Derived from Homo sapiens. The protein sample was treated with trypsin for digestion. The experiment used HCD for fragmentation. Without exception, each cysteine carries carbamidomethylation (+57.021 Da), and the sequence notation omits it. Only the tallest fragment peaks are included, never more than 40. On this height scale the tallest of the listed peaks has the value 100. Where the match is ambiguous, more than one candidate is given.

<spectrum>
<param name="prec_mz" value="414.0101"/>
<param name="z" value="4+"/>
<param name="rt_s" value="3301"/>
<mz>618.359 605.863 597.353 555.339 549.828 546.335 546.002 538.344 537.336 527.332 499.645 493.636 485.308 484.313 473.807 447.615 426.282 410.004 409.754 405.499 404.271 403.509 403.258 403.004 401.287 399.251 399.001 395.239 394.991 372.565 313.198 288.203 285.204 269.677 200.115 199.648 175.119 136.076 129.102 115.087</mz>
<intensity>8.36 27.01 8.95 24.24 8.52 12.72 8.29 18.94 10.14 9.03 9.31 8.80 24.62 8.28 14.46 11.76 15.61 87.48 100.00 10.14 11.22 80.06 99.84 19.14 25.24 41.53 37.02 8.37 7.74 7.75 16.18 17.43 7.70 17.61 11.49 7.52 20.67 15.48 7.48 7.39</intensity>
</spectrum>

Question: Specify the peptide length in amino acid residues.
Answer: A total of 12 residues.

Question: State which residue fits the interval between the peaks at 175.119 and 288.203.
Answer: Taking the difference yields 113.084, in agreement with leucine or isoleucine (L/I), residue mass 113.084.

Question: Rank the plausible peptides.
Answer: (+43.01)-RLITYRLRHLLR, 99%

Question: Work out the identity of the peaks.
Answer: 175.12 y1; 288.20 y2; 401.29 y3; 538.34 y4; 269.68 y4^2; 404.27 y6^2; 447.62 y10^3; 485.31 y11^3; 200.12 b1; 313.20 b2; 426.28 b3; 527.33 b4; 372.57 b8^3; 493.64 b11^3; 473.81 y7-NH3^2; 555.34 y8-NH3^2; 605.86 y9-NH3^2; 549.83 b8-NH3^2; 618.36 b9-NH3^2; 285.20 a2; 409.75 precursor-NH3^4; 136.08 Imm-Y; 410.00 precursor-NH3^4 isotope

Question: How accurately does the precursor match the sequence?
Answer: Theory gives m/z 414.0100; the error is then +0.1 ppm.

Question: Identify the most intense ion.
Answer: What appears at m/z 409.754 is precursor-NH3^4, namely the whole peptide after loss of ammonia.

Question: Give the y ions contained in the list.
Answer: y1, y2, y3, y4, y6, y10 and y11.

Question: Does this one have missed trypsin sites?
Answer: It contains 3, located after R1, R6 and R8.